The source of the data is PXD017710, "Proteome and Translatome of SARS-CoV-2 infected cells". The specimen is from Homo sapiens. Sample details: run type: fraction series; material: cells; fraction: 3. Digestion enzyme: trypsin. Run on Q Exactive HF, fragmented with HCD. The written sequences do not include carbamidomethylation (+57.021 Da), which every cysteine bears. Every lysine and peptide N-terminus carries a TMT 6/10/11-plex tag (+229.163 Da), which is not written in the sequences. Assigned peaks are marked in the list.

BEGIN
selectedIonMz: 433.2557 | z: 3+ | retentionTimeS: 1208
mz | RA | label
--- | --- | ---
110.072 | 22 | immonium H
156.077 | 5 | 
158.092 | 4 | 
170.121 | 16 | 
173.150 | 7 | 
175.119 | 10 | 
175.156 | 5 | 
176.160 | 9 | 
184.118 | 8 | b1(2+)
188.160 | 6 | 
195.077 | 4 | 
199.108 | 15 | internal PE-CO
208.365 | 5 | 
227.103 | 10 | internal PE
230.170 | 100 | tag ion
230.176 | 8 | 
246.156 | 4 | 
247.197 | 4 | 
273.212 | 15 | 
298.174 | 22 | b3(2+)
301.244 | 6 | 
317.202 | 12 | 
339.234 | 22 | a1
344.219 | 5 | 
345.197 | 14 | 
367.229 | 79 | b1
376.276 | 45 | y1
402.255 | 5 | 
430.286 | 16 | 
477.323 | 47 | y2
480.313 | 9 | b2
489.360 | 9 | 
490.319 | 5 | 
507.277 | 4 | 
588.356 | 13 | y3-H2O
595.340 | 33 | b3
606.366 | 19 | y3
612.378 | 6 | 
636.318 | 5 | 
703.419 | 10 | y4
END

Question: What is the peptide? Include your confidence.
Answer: HIDPETK
Conf.: 99%

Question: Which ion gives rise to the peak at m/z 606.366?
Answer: Ion y3 is the peak at m/z 606.366: the last 3 residues (ETK), charge 1+.

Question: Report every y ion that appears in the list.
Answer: y1, y2, y3 and y4.